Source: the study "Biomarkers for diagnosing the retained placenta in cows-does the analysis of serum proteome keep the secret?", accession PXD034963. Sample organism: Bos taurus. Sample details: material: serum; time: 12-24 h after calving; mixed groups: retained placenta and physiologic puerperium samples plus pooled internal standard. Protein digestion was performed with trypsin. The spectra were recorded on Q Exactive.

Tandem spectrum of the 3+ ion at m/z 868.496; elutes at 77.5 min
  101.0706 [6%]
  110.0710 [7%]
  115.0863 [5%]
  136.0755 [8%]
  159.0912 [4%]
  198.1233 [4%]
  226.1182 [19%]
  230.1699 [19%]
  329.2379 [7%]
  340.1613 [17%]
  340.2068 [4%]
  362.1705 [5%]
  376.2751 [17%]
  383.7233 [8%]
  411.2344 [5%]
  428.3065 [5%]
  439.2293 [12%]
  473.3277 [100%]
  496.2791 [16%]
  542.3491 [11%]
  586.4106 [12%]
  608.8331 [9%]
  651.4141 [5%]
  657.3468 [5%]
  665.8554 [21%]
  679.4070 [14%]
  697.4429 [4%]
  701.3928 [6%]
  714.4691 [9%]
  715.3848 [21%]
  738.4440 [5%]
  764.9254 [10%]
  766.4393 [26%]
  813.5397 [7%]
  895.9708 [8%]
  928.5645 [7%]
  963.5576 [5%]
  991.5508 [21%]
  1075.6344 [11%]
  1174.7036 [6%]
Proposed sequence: (tmt)-VVNHSPQPQNVVFDVQIPK(tmt)
How sure: very high, 99%
Other contenders: n/a
Theoretical neutral mass: 2602.4637 Da
Bonds covered: 16 of 18
Protein's organism: Bos taurus
Assigned peaks: 101.07 Imm-Q; 110.07 Imm-H; 198.12 internal PQ-CO; 226.12 internal PQ; 230.17 whole tag; 329.24 b1; 340.16 internal PQN; 340.21 b4^2+; 362.17 internal VFD; 376.28 y1; 383.72 b5^2+; 428.31 b2; 439.23 internal PQNV; 473.33 y2; 496.28 b7^2+; 542.35 b3; 586.41 y3; 608.83 b9^2+; 651.41 a4; 657.35 b10-NH3^2+; 665.86 b10^2+; 679.41 b4; 697.44 y4-NH3; 714.47 y4; 715.38 b11^2+; 738.44 a5; 764.93 b12^2+; 766.44 b5; 813.54 y5; 895.97 b14^2+; 928.56 y6; 963.56 a7; 991.55 b7; 1075.63 y7; 1174.70 y8